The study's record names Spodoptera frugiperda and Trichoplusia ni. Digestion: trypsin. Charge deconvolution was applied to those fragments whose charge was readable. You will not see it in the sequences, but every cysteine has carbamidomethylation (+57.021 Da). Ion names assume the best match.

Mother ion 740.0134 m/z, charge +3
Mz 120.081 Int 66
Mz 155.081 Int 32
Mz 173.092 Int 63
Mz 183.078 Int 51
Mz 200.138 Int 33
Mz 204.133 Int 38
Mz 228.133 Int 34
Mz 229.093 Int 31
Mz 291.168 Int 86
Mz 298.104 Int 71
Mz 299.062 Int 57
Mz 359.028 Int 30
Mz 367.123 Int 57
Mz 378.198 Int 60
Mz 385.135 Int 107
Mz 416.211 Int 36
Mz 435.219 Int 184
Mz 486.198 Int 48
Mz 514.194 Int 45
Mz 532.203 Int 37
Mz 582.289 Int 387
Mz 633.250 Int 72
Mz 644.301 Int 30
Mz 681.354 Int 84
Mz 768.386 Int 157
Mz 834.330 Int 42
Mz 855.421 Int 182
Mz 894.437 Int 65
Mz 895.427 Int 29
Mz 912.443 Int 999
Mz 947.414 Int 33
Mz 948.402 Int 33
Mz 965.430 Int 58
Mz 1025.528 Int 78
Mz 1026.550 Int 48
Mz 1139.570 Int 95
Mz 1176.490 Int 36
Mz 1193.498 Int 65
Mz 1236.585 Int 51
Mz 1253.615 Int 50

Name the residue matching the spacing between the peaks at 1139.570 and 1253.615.
A residue mass of 114.043, that of asparagine (N), matches the observed gap of 114.045.

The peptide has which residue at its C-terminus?
Lysine, K.

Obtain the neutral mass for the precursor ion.
That works out to 2217.018 Da: (m/z − 1.00728) × 3.

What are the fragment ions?
imm. F 120.081, a2 173.092, b2-H2O 183.078, int(NL-CO) 200.138, y2 204.133, int(NL) 228.133, int(NN) 229.093, y3 291.168, b3-H2O 298.104, y4 378.198, b4-H2O 385.135, int(TSNL) 416.211, y5 435.219, b5-H2O 532.203, y6 582.289, b6-H2O 633.250, y7 681.354, y8 768.386, b8-H2O 834.330, y9 855.421, y10-H2O 894.437, y10-NH3 895.427, y10 912.443, b9-H2O 947.414, b9-NH3 948.402, b9 965.430, y11 1025.528, y12 1139.570, b11-NH3 1176.490, b11 1193.498, y13-NH3 1236.585, y13 1253.615

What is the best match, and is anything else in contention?
EADSFTSNLNNLGSSVFGSSGK, 99%

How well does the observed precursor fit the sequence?
Computed m/z 740.0135, giving -0.1 ppm error.

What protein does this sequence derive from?
Ankyrin-1-like isoform X1 (LOC113497879, A0A7E5VYS0, Trichoplusia ni), residues 2552 to 2573.

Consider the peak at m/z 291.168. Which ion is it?
m/z 291.168 represents y3, namely the last 3 residues (SGK), charge 1+.

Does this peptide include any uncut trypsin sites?
The peptide contains none.